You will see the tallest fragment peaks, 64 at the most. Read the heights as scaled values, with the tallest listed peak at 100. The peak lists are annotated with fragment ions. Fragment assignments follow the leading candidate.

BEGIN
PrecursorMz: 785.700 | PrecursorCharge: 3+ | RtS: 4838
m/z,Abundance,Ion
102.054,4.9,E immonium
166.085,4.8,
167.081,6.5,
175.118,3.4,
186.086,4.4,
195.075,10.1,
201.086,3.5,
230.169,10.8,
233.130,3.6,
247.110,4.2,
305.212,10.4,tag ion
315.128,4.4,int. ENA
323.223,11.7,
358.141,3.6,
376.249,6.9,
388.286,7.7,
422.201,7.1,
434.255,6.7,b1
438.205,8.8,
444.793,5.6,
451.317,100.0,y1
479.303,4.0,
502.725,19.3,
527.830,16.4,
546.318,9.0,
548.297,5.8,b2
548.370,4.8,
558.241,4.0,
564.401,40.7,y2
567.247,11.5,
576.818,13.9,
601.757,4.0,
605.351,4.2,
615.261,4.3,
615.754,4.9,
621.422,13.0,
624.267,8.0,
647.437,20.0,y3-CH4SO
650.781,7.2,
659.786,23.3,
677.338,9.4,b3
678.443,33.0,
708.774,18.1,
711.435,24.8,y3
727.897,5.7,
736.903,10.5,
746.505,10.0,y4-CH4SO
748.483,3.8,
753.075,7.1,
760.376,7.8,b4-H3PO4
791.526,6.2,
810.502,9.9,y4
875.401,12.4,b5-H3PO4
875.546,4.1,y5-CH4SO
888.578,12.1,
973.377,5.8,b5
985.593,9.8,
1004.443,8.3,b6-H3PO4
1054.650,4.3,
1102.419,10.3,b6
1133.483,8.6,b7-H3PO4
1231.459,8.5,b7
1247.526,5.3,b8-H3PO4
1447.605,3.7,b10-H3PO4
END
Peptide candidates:
- (tmtpro)-ENET(ph)DEENAEVM(ox)IK(tmtpro) (prob. 99%)
Modified residues: a TMTpro tag on the N-terminus, phosphorylation on T4, oxidation on M12 and a TMTpro tag on K14
Chemical formula: C82[13C]14H158N19[15N]4O40PS
Calculated monoisotopic mass: 2354.0846 Da
Intensity explained: 47%
Bond coverage: 10 of 13
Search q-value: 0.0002

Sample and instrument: The sample: fraction: 5. The enzyme used for digestion was trypsin. These are HCD spectra.